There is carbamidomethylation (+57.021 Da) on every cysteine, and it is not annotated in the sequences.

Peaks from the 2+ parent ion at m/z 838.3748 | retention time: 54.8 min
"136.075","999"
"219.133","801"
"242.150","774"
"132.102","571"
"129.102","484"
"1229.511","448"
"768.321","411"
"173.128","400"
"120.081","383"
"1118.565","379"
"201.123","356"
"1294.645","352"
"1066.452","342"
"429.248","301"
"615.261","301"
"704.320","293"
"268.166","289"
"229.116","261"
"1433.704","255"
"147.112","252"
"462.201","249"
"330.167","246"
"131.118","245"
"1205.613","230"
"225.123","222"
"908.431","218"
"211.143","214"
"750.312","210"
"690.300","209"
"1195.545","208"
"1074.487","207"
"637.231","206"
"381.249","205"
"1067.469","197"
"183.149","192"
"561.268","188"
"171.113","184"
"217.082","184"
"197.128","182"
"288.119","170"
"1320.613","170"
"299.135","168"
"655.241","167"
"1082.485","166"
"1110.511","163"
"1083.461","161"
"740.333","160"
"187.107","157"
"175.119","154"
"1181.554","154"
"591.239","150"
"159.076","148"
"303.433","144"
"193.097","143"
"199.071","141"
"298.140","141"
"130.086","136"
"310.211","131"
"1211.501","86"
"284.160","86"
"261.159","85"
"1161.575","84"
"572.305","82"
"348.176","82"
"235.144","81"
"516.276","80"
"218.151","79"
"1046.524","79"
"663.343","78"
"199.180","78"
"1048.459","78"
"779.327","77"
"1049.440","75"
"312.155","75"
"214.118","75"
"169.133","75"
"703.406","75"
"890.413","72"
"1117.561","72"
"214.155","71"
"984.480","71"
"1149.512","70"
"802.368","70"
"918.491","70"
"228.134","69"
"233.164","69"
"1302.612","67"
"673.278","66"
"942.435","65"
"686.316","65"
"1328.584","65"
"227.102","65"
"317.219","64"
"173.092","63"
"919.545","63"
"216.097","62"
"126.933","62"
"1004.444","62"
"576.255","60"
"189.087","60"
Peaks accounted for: {"132.102": "y1", "219.133": "y2", "348.176": "y3", "908.431": "y8", "159.076": "b2", "288.119": "b3", "655.241": "b6", "768.321": "b7", "1066.452": "b10", "1229.511": "b11", "1328.584": "b12", "201.123": "y2-H2O", "330.167": "y3-H2O", "1161.575": "y11-CH4SO", "591.239": "b6-CH4SO", "637.231": "b6-H2O", "704.320": "b7-CH4SO", "750.312": "b7-H2O", "1211.501": "b11-H2O", "299.135": "int. PSN", "462.201": "int. PSNY", "561.268": "int. PSNYV", "136.075": "immonium Y"}
Sequence: TGEYGM[Oxidation]LPSNYVESI
Confidence: very likely
Molecular formula: C73H110N16O27S
Theoretical neutral mass: 1674.7447 Da
Precursor error: -5.8 ppm
Intensity explained: 36%
Measured neutral mass: 1674.735 Da
Likely interfering peptide: LPVALASM[Oxidation]NVFSPQGK (2+, m/z 837.95): y1 147.112, b2 211.143, b3 310.211, b4 381.249, y4 429.248, y5 516.276, y6 663.343, y11 1181.554, y12 1294.645

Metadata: Digest: trypsin. Precursor fragmentation: HCD.